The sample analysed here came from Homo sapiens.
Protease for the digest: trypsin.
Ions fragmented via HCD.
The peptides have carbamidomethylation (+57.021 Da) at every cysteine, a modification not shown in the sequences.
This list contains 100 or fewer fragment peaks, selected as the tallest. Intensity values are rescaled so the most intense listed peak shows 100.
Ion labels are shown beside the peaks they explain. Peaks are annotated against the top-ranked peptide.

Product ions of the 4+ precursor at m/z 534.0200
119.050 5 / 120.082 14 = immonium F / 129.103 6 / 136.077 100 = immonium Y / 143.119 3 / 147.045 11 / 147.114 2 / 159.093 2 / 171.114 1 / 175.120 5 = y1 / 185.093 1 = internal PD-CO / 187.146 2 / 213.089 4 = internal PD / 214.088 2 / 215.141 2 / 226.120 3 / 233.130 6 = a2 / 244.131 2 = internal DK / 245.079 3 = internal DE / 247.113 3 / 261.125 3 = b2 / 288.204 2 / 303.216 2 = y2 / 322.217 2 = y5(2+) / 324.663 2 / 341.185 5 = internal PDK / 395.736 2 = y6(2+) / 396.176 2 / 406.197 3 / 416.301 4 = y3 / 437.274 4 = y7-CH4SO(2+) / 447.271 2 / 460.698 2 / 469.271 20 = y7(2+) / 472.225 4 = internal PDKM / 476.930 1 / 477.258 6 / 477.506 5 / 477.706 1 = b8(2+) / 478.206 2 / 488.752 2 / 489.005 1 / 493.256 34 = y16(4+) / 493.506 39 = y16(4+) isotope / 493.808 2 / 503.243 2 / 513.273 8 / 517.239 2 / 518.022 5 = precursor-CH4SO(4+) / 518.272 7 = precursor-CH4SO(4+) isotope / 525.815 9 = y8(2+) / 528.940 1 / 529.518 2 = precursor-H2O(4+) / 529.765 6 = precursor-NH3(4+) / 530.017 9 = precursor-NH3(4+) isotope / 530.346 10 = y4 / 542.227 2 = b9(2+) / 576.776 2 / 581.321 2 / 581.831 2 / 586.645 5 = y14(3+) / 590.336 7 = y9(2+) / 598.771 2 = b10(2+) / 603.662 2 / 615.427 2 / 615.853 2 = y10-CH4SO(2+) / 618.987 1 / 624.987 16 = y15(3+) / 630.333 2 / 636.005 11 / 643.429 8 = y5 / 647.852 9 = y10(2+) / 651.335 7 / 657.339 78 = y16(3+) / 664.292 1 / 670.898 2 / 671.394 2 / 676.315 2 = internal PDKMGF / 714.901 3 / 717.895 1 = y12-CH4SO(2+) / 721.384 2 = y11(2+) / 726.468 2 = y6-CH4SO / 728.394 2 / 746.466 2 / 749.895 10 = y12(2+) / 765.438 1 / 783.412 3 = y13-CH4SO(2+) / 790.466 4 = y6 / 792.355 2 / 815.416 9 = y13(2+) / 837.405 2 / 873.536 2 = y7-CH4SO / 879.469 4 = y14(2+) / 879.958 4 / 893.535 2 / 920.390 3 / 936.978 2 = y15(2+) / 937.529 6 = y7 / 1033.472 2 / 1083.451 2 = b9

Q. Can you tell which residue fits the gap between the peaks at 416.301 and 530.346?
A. The distance between the peaks is 114.045, which fits the residue mass of asparagine (N), 114.043.

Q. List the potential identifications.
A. YPDKMGFDEIFM[Oxidation]INLKR
Match confidence: 99%